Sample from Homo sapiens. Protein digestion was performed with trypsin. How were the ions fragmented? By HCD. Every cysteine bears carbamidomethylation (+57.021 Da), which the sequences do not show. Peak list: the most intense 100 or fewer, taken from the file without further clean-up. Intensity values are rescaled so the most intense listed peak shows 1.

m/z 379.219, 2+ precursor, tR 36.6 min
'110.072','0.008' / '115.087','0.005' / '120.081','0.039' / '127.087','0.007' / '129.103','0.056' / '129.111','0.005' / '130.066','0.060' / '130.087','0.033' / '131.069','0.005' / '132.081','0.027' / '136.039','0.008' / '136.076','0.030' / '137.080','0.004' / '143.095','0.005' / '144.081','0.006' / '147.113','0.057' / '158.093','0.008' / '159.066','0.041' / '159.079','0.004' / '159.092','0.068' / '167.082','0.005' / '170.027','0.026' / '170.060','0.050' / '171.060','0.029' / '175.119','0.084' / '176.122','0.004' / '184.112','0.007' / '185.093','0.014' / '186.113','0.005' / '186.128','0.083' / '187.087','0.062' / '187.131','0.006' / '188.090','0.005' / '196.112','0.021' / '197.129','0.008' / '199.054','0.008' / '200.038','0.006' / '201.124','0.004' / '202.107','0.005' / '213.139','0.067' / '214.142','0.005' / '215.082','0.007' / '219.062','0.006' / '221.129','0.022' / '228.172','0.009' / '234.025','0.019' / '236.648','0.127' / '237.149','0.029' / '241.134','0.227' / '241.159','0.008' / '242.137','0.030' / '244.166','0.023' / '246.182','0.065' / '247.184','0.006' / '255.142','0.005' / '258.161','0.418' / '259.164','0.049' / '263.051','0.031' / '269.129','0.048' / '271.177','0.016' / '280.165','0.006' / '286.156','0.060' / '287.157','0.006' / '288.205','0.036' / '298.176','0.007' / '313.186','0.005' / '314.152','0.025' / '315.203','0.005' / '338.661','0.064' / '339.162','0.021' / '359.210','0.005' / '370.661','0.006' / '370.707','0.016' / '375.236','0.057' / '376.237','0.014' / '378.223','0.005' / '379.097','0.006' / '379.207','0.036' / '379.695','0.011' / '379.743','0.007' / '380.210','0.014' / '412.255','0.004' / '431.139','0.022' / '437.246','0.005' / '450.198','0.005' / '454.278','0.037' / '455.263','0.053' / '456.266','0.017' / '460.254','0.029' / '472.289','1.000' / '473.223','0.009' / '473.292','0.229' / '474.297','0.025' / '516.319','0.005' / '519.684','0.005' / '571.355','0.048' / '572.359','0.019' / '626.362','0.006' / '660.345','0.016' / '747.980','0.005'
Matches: {"WVPSLR": 0.99}
Mods: none; Formula: C36H56N10O8; Monoisotopic mass: 756.4283 Da; Bond coverage: 5 of 5; Organism: Homo sapiens; Observed mass: 756.423 Da; Order not shown by the fragments: none
Peak assignments: 158.093 [y1-17] | 159.092 [imm(W)] | 167.082 [internal PS-18] | 175.119 [y1] | 176.122 [y1 isotope] | 185.093 [internal PS] | 197.129 [internal VP] | 201.124 [internal SL] | 236.648 [y4^2+] | 237.149 [y4^2+ isotope] | 258.161 [a2] | 259.164 [a2 isotope] | 271.177 [y2-17] | 280.165 [internal PSL-18] | 286.156 [b2] | 287.157 [b2 isotope] | 288.205 [y2] | 298.176 [internal PSL] | 370.707 [p-17^2+] | 375.236 [y3] | 376.237 [y3 isotope] | 454.278 [y4-18] | 455.263 [y4-17] | 456.266 [y4-17 isotope] | 472.289 [y4] | 473.292 [y4 isotope] | 474.297 [y4 2nd isotope] | 571.355 [y5] | 572.359 [y5 isotope]